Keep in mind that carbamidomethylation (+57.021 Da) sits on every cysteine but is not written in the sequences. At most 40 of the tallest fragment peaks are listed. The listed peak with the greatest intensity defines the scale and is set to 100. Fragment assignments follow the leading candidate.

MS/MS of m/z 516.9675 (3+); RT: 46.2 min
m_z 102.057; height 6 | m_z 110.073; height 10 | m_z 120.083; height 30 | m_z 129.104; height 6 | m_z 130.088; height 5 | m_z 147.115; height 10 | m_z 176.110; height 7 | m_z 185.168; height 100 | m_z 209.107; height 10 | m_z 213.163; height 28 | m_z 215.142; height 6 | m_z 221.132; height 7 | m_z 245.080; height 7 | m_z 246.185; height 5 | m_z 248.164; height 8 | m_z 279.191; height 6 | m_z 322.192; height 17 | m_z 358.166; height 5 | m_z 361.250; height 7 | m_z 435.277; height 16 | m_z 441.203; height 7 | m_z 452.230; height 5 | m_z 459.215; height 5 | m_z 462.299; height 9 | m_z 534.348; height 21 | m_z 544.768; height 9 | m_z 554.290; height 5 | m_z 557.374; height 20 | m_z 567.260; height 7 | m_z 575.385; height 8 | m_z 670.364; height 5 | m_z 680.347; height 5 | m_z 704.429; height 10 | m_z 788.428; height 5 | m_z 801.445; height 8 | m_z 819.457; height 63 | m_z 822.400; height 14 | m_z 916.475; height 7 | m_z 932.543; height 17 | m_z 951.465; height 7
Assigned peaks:
147.115,y1
246.185,y2
557.374,y5
279.191,y5²⁺
801.445,y7
916.475,y8
209.107,b2
322.192,b3
435.277,b4
534.348,b5
129.104,y1-H2O
130.088,y1-NH3
102.057,imm E
110.073,imm H
Likeliest peptide: AHILVVDDEPTIVK (99%)
Chemical formula: C70H117N17O22; Calculated monoisotopic mass: 1547.8559 Da; Mass error: +16.0 ppm; Matched intensity: 28%; Species: Brochothrix thermosphacta; Residues the ladder does not order: A1-H2, D8-E9, P10-I12
Another precursor seems to contribute: VLDELTLTK/2 at m/z 516.31, with b2 213.163, y2 248.164, y3 361.250, y4 462.299, y5 575.385, y6 704.429, y7 819.457, y8 932.543

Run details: Experimental condition: material: bacterial cells; medium: meat simulation medium; time: exponential growth phase. Digestion protease: trypsin. The instrument in this experiment was Q Exactive HF-X; ions were fragmented by HCD.